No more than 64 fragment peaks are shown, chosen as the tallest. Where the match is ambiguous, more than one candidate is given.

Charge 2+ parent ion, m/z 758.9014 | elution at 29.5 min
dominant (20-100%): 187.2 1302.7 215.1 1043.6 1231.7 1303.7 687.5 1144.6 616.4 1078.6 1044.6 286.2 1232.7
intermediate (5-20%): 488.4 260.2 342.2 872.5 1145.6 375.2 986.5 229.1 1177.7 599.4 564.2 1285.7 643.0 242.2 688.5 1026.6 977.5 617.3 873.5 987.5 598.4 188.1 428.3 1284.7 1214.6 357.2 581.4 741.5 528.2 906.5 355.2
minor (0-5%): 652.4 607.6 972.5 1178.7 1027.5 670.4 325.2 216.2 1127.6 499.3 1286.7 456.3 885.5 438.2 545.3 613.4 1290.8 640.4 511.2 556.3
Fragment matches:
260.2 → y2 +IK
375.2 → y3 +D
488.4 → y4 +L
616.4 → y5 +Q
687.5 → y6 +A
872.5 → y8 +NA
986.5 → y9 +N
1043.6 → y10 +G
1144.6 → y11 +T
1231.7 → y12 +S
1302.7 → y13 +A
215.1 → b2 +TI
286.2 → b3 +A
242.2 → y2-H2O
357.2 → y3-H2O
598.4 → y5-H2O
599.4 → y5-NH3
670.4 → y6-NH3
1026.6 → y10-NH3
1127.6 → y11-NH3
1214.6 → y12-NH3
1284.7 → y13-H2O
1285.7 → y13-NH3
643.0 → y13-H2O 2+
355.2 → b4-H2O
456.3 → b5-H2O
187.2 → a2
688.5 → y6 isotope
987.5 → y9 isotope
1027.5 → y10-NH3 isotope
1044.6 → y10 isotope
1145.6 → y11 isotope
1232.7 → y12 isotope
1286.7 → y13-NH3 isotope
1303.7 → y13 isotope
Call: TIASTGNNAAQLDIK
Assignment confidence: 0.99
PTMs: none
Formula: C63H109N19O24
Precursor error: -0.7 ppm
Explained intensity: 78%
Bond coverage: 11 of 14
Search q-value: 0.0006
Neutral mass: 1515.788 Da

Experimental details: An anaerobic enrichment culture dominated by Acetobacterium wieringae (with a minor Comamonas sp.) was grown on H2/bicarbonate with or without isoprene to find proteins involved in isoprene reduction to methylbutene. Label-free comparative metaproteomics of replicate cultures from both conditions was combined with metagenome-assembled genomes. Sample details: organism: enrichment culture (Acetobacterium wieringae and Comamonas sp.); material: cells; medium: H2/bicarbonate minimal medium; treatment: isoprene; time: 10 days. Peptides were generated by digestion with trypsin. MS instrument: Orbitrap Fusion Lumos | fragmentation: HCD. Low-resolution MS/MS; allow 0.5 m/z on fragment masses.